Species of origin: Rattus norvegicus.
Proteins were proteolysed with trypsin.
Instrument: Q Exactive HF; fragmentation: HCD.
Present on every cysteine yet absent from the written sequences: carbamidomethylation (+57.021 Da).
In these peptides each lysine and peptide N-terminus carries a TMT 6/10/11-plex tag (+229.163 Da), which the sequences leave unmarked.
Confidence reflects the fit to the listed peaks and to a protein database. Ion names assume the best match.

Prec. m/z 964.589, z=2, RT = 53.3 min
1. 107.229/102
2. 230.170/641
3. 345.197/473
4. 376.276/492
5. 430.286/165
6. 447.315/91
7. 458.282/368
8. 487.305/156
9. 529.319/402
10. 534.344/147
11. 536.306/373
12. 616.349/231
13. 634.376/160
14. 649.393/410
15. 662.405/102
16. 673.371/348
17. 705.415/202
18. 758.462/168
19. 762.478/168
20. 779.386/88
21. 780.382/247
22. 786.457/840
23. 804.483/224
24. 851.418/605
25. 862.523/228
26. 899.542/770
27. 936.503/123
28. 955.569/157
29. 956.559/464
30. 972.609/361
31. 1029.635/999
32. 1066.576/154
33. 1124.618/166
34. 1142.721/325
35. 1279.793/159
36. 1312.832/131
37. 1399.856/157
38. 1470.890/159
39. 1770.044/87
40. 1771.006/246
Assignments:
230.170,cleaved tag
345.197,b(1)
376.276,y(1)
430.286,a(2)
458.282,b(2)
529.319,b(3)
536.306,y(2)
616.349,b(4)
649.393,y(3)
673.371,b(5)
758.462,a(6)
762.478,y(4)
786.457,b(6)
899.542,b(7)
956.559,b(8)
972.609,y(6)
1029.635,y(7)
1142.721,y(8)
1279.793,b(11)
1312.832,y(10)
1399.856,y(11)
1470.890,y(12)
Candidate: DIASGLIGPLILCK
Posterior probability: 99%
Mods: only the fixed ones; Molecular formula: C82[13C]8H156N18[15N]2O23S; Theoretical neutral mass: 1927.1582 Da; Bond coverage: 12 of 13; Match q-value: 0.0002; Protein: Ceruloplasmin (Cp, P13635); Residues: 187-200; Neutral mass: 1927.163 Da; Order taken from the database: P9-L10
Probably co-isolated: GSIFAVFDSIQSAK, 2+, precursor 964.55. Ions: y(2) 447.315, b(3) 487.305, y(3) 534.344, b(4) 634.376, y(4) 662.405, b(5) 705.415, b(6) 804.483, y(6) 862.523, b(8) 1066.576, y(8) 1124.618